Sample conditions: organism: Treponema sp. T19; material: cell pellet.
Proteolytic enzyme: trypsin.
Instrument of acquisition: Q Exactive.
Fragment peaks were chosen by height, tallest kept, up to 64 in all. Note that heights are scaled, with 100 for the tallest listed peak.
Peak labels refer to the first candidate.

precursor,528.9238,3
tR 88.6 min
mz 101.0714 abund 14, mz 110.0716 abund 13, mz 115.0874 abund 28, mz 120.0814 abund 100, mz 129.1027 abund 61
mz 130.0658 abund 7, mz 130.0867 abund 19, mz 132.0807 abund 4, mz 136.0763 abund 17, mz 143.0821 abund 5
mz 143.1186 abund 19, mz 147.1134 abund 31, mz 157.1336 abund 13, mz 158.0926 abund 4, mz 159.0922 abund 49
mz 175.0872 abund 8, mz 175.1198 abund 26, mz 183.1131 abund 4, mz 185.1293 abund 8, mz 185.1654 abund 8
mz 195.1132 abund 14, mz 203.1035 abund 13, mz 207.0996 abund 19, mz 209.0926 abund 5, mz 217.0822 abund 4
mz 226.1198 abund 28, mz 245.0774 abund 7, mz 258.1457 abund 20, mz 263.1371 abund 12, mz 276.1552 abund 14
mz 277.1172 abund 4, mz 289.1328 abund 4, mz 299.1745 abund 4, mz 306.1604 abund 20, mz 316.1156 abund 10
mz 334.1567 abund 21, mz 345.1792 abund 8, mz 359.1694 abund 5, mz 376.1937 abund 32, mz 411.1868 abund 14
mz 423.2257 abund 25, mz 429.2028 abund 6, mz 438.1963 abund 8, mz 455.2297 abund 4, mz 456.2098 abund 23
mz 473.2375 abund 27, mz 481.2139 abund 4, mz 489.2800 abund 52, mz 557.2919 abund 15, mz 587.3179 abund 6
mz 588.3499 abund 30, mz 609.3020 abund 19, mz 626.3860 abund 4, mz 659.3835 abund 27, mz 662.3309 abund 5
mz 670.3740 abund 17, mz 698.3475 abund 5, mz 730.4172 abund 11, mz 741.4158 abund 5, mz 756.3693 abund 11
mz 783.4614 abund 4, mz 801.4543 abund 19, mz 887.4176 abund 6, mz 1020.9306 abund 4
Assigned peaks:
ion	m/z
y1	147.1134
y2	276.1552
y3	423.2257
y4	609.3020
y5	756.3693
y6	887.4176
b3	345.1792
b4	473.2375
b6	698.3475
y1-H2O	129.1027
y1-NH3	130.0867
y2-H2O	258.1457
y2-NH3++	130.0658
b4-H2O	455.2297
b4-NH3	456.2098
imm. Q	101.0714
imm. F	120.0814
imm. W	159.0922
Sequences that fit:
1) KTDQPQMFWFEK, probability 99%
Modified residues: none
Formula: C74H105N17O20S
Calculated monoisotopic mass: 1583.7442 Da
Error: +3.4 ppm
Share of listed intensity explained: 43%
Bonds covered: 8 of 11
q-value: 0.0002
Measured neutral mass: 1583.750 Da
Probably mixed in: IKDEALIAAAVLSNR (3+, m/z 528.64): y1 175.1198, y3 376.1937, y4 489.2800, b5 557.2919, y5 588.3499, y6 659.3835, b7 783.4614